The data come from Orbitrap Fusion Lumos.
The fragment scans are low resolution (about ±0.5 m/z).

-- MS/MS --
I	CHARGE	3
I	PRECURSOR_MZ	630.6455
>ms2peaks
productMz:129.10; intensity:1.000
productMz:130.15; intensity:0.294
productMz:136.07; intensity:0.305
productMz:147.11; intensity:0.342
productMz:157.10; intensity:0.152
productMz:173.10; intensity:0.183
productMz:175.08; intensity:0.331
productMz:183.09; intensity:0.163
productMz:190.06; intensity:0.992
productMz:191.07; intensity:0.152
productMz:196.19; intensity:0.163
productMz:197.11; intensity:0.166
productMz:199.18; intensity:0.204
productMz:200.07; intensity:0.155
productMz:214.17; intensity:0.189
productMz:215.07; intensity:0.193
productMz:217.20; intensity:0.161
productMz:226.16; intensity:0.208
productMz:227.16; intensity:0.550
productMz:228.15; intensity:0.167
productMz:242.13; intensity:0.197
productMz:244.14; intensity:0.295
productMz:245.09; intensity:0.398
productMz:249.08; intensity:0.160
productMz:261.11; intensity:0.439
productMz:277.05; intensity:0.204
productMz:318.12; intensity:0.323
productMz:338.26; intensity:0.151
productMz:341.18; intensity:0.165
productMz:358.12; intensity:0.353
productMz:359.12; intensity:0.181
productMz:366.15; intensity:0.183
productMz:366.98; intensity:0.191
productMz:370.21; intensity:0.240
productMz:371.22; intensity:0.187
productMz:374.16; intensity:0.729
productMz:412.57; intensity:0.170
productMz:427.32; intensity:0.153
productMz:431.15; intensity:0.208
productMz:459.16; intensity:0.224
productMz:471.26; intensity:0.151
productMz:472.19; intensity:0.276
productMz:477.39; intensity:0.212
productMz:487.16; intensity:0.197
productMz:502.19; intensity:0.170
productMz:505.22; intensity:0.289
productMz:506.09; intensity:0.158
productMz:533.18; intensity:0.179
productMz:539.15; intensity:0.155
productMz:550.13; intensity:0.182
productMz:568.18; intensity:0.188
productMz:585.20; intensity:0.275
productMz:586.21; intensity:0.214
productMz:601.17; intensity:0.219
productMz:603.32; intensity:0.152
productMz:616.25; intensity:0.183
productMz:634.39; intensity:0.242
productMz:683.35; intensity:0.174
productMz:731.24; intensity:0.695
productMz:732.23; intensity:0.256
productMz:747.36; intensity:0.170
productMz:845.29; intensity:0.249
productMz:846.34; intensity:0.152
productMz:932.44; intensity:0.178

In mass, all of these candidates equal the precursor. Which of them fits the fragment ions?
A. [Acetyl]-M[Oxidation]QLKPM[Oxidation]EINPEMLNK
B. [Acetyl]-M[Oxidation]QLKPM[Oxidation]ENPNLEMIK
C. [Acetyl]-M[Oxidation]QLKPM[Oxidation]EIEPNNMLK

A, which is [Acetyl]-M[Oxidation]QLKPM[Oxidation]EINPEMLNK. A count of matched b and y ions gives 12 for A, 10 for B and 10 for C.

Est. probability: 0.99
Ion assignments: 147.11 y1 | 261.11 y2 | 374.16 y3 | 505.22 y4 | 634.39 y5 | 731.24 y6 | 845.29 y7 | 190.06 b1 | 318.12 b2 | 431.15 b3 | 932.44 b7 | 129.10 y1-H2O | 616.25 y5-H2O | 732.23 y6 iso1 | 846.34 y7 iso1